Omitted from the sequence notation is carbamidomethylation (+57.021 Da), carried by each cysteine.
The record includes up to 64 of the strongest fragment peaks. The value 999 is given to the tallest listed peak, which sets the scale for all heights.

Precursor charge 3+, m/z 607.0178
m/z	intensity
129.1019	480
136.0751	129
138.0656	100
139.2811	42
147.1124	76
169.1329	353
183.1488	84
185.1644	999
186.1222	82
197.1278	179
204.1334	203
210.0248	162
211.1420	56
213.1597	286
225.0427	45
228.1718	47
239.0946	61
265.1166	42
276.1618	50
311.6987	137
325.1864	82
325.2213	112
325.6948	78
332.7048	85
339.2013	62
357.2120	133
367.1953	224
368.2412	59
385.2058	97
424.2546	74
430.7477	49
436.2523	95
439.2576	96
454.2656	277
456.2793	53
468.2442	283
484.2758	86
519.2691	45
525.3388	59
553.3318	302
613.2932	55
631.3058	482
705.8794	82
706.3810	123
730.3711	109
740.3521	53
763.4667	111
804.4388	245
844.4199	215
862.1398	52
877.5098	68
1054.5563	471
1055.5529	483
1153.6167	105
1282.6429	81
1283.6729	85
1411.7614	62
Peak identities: y1 147.1124, y2 204.1334, y3 367.1953, y4 468.2442, y5 631.3058, y6 730.3711, y7 844.4199, y9 1054.5563, y10 1153.6167, y11 1282.6429, y12^2+ 705.8794, b2 213.1597, y1-H2O 129.1019, y2-H2O 186.1222, y5-H2O 613.2932, y9-NH3^2+ 519.2691, a2 185.1644, internal VP-CO 169.1329, internal PL-CO 183.1488, internal VP 197.1278, internal PL 211.1420, internal VK 228.1718, internal YT 265.1166, internal PLN 325.1864, internal PVK 325.2213, internal VKE-H2O 339.2013, internal VKE 357.2120, internal VPLN 424.2546, internal PVKE 454.2656, internal VKEV 456.2793, internal PVKEV 553.3318, imm Y 136.0751, y12^2+ iso1 706.3810, y9 iso1 1055.5529
Likeliest peptide: LVPVKEVPLNVYTYGK
Confidence: near certain, 99%
Theoretical neutral mass: 1818.0291 Da | Error: +1.3 ppm | Explained intensity: 78% | Order not fixed by the main ion series: L1-V2, P3-V4, P8-L9

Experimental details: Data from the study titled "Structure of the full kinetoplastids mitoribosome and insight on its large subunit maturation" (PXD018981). The study's record names Leishmania tarentolae and Trypanosoma cruzi cruzi. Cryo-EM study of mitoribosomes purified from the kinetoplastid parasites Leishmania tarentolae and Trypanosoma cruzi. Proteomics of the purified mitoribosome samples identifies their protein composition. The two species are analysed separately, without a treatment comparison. Proteins were subjected to digestion with trypsin. MS/MS acquired on Q Exactive.